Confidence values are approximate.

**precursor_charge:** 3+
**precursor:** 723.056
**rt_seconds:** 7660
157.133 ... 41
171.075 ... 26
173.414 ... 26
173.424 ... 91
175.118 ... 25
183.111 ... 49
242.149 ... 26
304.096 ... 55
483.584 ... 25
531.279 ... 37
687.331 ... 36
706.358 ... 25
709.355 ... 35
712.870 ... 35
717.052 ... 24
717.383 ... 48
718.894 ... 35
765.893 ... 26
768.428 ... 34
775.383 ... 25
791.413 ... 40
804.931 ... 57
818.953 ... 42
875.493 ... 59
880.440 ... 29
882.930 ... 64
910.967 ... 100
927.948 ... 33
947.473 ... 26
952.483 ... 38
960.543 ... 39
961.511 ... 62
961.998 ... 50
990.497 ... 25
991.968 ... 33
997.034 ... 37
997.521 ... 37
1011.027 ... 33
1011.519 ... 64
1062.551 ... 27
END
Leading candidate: LYRPFNAQALIDAIPDTVK, carrying a sodium ion in place of a proton (+21.982 Da) at an undetermined site
Reliability: 90%
Close rivals: n/a
Protein's organism: Enterocloster hominis
Measured neutral mass: 2166.146 Da
Peak annotations: y8 880.440 | b6 791.413 | b9++ 531.279 | b12++ 712.870 | b14++ 804.931 | b16++ 910.967 | b18++ 1011.027 | b17-H2O++ 952.483 | precursor-H2O+++ 717.052 | precursor-NH3+++ 717.383

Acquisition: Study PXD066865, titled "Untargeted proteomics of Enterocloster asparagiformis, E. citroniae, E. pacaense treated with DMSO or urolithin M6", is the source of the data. Recorded for this sample: material: cell lysate; treatment: vehicle (DMSO); time: 4 h. The peptides result from digestion with trypsin. Instrument: Orbitrap Fusion.